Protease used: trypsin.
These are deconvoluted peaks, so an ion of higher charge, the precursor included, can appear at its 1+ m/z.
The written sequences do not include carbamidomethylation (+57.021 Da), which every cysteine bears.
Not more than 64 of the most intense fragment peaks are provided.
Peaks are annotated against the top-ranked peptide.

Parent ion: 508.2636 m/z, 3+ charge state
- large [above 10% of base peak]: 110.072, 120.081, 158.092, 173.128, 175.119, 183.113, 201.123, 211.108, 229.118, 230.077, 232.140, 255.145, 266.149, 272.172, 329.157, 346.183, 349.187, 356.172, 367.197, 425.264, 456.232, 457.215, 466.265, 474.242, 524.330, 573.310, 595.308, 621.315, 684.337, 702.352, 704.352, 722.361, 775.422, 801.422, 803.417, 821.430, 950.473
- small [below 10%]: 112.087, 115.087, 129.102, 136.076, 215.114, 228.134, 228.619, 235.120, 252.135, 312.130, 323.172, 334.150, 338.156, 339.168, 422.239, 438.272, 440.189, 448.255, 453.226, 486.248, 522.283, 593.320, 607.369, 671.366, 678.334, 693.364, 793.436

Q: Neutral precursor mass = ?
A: M = (m/z − 1.00728) × 3 = 1521.769 Da.

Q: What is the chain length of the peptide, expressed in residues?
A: Residues: 14.

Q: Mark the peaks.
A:
110.072,imm H
112.087,imm R-NH3
120.081,imm F
158.092,y1-NH3
173.128,internal TV-CO
175.119,y1
183.113,internal TV-H2O
201.123,internal TV
211.108,internal VE-H2O
215.114,y2-NH3
228.134,internal VQ
229.118,internal VE
232.140,y2
235.120,internal HP
266.149,internal PPA
329.157,y3-NH3
346.183,y3
356.172,b3
367.197,internal PPAT
453.226,b4
456.232,y4-H2O
457.215,y4-NH3
466.265,internal PPATV
474.242,y4
573.310,y5
593.320,a6
595.308,internal PPATVE
621.315,b6
684.337,y6-H2O
702.352,y6
704.352,b7-H2O
722.361,b7
793.436,a8
801.422,y7
803.417,b8-H2O
821.430,b8
950.473,b9

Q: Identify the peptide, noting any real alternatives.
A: FAHPPATVEVQNGR - firm, 99%

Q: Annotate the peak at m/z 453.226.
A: That's b4 at m/z 453.226, in other words the first 4 residues (FAHP), charge 1+.